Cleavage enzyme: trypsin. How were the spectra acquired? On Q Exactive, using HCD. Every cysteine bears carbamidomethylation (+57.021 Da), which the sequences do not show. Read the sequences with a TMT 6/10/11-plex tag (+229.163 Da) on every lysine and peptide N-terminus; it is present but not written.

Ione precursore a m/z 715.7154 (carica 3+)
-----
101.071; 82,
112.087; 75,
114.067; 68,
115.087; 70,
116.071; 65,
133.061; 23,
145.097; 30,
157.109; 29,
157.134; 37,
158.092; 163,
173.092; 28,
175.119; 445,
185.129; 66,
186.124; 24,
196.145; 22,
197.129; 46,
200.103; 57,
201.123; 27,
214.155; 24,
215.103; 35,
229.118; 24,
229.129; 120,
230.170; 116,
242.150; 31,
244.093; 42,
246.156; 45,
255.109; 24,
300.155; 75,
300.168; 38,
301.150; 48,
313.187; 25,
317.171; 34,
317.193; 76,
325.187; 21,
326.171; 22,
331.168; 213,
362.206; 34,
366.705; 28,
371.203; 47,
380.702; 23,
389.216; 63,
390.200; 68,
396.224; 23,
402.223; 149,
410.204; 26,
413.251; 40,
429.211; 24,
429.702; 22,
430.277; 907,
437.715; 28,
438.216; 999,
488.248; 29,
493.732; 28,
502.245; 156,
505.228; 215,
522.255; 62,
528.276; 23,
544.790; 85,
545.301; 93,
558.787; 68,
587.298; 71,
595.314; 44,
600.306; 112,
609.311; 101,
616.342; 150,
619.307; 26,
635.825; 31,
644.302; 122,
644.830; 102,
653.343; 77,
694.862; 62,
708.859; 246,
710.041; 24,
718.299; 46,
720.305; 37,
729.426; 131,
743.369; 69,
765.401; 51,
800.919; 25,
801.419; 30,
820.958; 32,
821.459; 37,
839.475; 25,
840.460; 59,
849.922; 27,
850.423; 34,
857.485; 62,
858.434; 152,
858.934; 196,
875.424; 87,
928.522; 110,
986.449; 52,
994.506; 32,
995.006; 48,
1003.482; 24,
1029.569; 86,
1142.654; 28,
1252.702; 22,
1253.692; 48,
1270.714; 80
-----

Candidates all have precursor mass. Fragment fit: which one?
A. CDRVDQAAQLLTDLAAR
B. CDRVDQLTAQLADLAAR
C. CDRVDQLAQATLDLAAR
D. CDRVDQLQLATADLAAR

CDRVDQLTAQLADLAAR, option B. For the b and y ions, the match counts are 18 for A, 28 for B, 20 for C and 22 for D.

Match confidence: secure
Fragment ions:
175.119	y1
246.156	y2
317.193	y3
430.277	y4
545.301	y5
616.342	y6
729.426	y7
857.485	y8
928.522	y9
1029.569	y10
1142.654	y11
1270.714	y12
820.958	y15^2
390.200	b1
505.228	b2
331.168	b3^2
380.702	b4^2
875.424	b5
438.216	b5^2
1003.482	b6
502.245	b6^2
558.787	b7^2
609.311	b8^2
644.830	b9^2
708.859	b10^2
765.401	b11^2
800.919	b12^2
858.434	b13^2
157.109	y1-18
158.092	y1-17
229.129	y2-17
300.168	y3-17
413.251	y4-17
528.276	y5-17
839.475	y8-18
840.460	y8-17
1252.702	y12-18
1253.692	y12-17
644.302	b3-17
743.369	b4-17
429.211	b5-18^2
429.702	b5-17^2
986.449	b6-17
493.732	b6-17^2
600.306	b8-18^2
635.825	b9-18^2
849.922	b13-17^2
362.206	a1
710.041	parent-17^3
145.097	int TA-28
157.134	int LA-28
173.092	int TA
185.129	int LA
200.103	int AQ
201.123	int DL-28
214.155	int QL-28
215.103	int VD
229.118	int DL
242.150	int QL
244.093	int DQ
300.155	int LAD
301.150	int TAQ
313.187	int AQL
371.203	int DRV
101.071	imm Q
112.087	imm R-17
230.170	tag ion
801.419	b12^2+i
821.459	y15^2+i
850.423	b13-17^2+i
858.934	b13^2+i